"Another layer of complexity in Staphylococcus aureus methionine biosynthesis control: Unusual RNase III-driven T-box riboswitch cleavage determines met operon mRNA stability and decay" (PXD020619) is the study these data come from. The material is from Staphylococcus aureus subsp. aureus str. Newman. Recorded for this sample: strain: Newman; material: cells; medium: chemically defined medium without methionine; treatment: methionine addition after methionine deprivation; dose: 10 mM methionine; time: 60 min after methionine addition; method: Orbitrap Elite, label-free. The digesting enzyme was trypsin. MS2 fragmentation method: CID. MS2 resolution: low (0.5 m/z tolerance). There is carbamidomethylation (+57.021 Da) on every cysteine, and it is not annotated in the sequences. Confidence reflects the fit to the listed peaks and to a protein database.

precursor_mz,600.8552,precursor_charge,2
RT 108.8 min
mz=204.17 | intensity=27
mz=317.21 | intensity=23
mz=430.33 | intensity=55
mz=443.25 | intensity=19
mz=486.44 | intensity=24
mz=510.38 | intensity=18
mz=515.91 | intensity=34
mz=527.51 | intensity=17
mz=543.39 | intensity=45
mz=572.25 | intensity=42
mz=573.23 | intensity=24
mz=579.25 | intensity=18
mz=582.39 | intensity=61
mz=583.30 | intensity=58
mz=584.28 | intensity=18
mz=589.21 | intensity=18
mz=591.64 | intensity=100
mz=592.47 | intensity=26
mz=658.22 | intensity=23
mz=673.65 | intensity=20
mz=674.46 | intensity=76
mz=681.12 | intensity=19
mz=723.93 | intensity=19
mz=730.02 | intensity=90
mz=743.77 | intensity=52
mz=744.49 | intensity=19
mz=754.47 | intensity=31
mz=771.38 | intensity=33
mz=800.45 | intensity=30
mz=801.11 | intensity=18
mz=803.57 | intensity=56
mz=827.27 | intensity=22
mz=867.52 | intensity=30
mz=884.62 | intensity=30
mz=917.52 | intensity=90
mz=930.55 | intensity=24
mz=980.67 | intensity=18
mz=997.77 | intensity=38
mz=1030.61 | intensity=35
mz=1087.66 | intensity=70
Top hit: IGLNEMILLGK 99%
Chemical formula: C54H97N13O15S | Mass error: +0.9 ppm | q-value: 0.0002 | Protein's organism: Staphylococcus aureus | Order not shown by the fragments: G10-K11
Matched peaks:
591.64 → parent-H2O 2+
917.52 → y8
674.46 → y6
1087.66 → y10
803.57 → y7
430.33 → y4
543.39 → y5
1030.61 → y9
515.91 → y9 2+
771.38 → b7
884.62 → b8
867.52 → b8-NH3
204.17 → y2
317.21 → y3
658.22 → b6
980.67 → b9-NH3
510.38 → b5-NH3